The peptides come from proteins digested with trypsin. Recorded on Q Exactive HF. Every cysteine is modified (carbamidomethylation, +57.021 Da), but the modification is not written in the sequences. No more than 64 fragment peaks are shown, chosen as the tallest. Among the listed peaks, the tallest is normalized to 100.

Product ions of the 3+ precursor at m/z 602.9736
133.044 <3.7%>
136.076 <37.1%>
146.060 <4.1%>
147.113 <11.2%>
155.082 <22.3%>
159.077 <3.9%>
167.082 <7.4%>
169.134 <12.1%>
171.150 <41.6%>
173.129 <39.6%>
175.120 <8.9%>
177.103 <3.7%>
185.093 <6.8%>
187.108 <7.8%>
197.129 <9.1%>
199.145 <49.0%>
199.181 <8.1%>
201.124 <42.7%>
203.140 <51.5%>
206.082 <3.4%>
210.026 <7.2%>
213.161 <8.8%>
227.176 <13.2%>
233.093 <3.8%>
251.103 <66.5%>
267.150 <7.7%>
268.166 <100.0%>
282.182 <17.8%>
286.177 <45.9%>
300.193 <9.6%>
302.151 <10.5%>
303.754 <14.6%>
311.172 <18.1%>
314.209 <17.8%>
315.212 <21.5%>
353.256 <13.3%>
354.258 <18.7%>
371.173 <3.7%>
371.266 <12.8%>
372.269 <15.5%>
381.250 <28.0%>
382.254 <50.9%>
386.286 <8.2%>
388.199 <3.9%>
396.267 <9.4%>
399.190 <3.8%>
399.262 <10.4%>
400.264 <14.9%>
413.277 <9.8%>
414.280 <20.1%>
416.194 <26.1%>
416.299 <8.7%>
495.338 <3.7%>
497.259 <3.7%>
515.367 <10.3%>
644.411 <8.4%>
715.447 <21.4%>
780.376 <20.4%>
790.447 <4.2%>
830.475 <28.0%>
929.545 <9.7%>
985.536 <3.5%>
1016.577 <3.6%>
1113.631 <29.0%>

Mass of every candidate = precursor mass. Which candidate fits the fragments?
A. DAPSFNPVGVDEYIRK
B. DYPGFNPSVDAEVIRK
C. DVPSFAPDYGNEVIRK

Selected: B, DYPGFNPSVDAEVIRK.

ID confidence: 99%
Fragment ions:
251.103: a2
136.076: imm. Y
1113.631: y10
830.475: y7
416.194: int. PGFN
715.447: y6
147.113: y1
302.151: int. PGF
515.367: y4
929.545: y8
416.299: y3
644.411: y5
399.190: int. PSVD
1016.577: y9